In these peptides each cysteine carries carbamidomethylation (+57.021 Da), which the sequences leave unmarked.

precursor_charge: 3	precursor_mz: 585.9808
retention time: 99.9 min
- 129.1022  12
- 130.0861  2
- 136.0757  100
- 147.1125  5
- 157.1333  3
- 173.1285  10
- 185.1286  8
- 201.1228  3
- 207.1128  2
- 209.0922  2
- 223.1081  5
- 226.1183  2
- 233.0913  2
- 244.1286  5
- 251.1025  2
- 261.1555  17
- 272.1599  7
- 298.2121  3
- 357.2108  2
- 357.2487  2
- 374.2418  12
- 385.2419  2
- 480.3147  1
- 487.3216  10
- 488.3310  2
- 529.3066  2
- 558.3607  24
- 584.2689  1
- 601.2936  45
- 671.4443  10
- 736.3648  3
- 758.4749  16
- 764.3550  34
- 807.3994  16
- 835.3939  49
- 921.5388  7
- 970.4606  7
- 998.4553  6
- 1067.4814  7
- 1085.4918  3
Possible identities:
1. RLESDYAYSIALLNK | very strong, 99%
Elemental formula: C79H126N20O25; Calculated monoisotopic mass: 1754.9203 Da; Precursor mass error: +0.2 ppm; Bond coverage: 10 of 14; Protein's organism: Helicobacter pylori; Observed mass: 1754.921 Da; Residues whose order the peaks leave open: R1-D5
Fragment assignments: y1-H2O at 129.1022; y1-NH3 at 130.0861; imm(Y) at 136.0757; y1 at 147.1125; IA-CO internal at 157.1333; SI-CO internal at 173.1285; IA internal at 185.1286; SI internal at 201.1228; YS-CO internal at 223.1081; YS-H2O internal at 233.0913; y2-NH3 at 244.1286; YS internal at 251.1025; y2 at 261.1555; SIA internal at 272.1599; IAL internal at 298.2121; y3-NH3 at 357.2108; y3 at 374.2418; SIAL internal at 385.2419; y4 at 487.3216; y4 isotope at 488.3310; y5 at 558.3607; b5-NH3 at 584.2689; b5 at 601.2936; y6 at 671.4443; a6 at 736.3648; y7 at 758.4749; b6 at 764.3550; a7 at 807.3994; b7 at 835.3939; y8 at 921.5388; a8 at 970.4606; b8 at 998.4553; b9-H2O at 1067.4814; b9 at 1085.4918

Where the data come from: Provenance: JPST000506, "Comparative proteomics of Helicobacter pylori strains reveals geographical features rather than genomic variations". Recorded for this sample: organism: Helicobacter pylori. Digestion was done with trypsin.